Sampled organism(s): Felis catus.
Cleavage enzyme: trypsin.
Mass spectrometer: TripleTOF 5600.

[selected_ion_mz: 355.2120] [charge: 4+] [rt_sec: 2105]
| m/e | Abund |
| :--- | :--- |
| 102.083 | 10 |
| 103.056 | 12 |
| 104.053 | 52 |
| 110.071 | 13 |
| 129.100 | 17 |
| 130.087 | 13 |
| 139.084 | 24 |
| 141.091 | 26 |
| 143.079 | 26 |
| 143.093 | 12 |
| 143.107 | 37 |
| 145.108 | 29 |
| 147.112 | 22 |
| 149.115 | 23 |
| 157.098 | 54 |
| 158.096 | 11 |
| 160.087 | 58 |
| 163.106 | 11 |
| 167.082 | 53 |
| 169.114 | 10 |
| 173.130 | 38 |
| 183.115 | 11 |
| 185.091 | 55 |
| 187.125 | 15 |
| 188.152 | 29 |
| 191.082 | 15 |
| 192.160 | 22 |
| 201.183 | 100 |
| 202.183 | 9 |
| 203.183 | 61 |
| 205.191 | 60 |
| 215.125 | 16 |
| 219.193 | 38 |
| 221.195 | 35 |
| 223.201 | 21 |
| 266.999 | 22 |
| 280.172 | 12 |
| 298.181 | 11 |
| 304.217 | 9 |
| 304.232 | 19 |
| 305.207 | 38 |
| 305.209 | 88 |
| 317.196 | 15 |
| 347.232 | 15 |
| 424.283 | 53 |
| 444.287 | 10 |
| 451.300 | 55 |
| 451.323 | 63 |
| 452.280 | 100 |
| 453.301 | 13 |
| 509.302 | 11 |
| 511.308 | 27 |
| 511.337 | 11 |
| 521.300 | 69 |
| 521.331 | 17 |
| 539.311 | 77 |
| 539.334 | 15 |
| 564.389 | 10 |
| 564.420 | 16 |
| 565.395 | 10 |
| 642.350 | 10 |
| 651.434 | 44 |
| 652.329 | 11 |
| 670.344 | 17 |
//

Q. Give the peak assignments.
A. 104.053 imm(M), 305.209 cleaved tag, 424.283 a1, 451.323 y1, 452.280 b1, 521.300 b2-H2O, 539.311 b2, 642.350 a3, 651.434 y3, 670.344 b3

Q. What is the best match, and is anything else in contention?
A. [iTRAQ8plex]-FSMPSLK[iTRAQ8plex]
Probability: 95%
Other possibilities: none

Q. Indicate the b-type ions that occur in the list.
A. b1, b2 and b3.

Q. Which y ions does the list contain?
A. y1 and y3.

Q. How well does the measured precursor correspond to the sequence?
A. Calc. m/z 355.2138, error -5.0 ppm.